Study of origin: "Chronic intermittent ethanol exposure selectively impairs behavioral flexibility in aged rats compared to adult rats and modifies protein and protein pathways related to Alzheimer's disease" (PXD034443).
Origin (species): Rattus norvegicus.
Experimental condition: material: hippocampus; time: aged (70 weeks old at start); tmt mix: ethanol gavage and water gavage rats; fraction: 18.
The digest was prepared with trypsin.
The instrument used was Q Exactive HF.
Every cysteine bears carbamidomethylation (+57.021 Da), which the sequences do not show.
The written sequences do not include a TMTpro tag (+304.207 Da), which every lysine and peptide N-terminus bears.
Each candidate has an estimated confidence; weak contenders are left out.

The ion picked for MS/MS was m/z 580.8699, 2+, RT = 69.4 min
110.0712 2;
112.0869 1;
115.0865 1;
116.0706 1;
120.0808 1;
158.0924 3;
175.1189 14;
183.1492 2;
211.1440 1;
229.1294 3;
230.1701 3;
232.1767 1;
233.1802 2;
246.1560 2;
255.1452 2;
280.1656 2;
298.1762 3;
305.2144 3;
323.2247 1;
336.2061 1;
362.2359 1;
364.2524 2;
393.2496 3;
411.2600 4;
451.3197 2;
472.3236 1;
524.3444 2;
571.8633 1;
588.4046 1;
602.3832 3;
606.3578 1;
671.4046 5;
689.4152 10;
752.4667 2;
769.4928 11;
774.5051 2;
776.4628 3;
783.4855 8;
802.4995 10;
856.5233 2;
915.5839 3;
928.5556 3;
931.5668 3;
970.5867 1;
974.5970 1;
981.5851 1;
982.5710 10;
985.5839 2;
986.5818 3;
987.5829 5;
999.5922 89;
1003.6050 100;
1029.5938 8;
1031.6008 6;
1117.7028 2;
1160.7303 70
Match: SPLSLIAR - very strong, 99%
PTMs: only the fixed ones
Molecular formula: C46[13C]7H94N12[15N]2O14
Theoretical neutral mass: 1159.7249 Da
Precursor error: +0.3 ppm
Cleavages seen: 6 of 7
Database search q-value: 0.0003
Protein's organism: Rattus norvegicus
Assigned peaks:
175.1189 → y1
246.1560 → y2
472.3236 → y4
769.4928 → y7
602.3832 → b3
689.4152 → b4
802.4995 → b5
915.5839 → b6
158.0924 → y1-17
229.1294 → y2-17
752.4667 → y7-17
671.4046 → b4-18
364.2524 → a1
774.5051 → a5
571.8633 → precursor-18^2
1160.7303 → precursor
112.0869 → immonium R-17
305.2144 → intact tag